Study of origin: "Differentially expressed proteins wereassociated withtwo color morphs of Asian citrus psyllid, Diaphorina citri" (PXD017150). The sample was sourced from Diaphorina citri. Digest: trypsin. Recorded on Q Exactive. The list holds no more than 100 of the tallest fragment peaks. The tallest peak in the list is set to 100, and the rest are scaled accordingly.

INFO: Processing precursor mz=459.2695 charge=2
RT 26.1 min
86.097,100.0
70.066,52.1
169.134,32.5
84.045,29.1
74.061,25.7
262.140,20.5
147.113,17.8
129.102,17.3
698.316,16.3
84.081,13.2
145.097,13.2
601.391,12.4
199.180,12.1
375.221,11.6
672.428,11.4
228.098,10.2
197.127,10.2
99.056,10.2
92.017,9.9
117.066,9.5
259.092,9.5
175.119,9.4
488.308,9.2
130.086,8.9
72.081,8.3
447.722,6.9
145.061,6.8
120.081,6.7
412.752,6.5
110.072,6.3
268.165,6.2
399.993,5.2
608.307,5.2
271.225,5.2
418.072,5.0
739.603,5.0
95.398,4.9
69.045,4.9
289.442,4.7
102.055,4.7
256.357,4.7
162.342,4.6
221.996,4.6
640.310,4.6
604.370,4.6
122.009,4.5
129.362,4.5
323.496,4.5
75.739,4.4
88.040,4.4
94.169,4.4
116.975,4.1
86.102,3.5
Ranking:
#1 GSTAILLDK, 0.99
Mods: none; Elemental formula: C40H72N10O14; Mass error: +1.6 ppm; Protein: Uncharacterized protein LOC103524647 isoform X1 (LOC103524647, A0A1S3DUM4)
Peak assignments:
  147.113 y1
  262.140 y2
  375.221 y3
  488.308 y4
  601.391 y5
  672.428 y6
  145.061 b2
  129.102 y1-H2O
  130.086 y1-NH3
  228.098 b3-H2O
  117.066 a2
  74.061 immonium T
  84.081 immonium K-NH3
  86.097 immonium L/I
  88.040 immonium D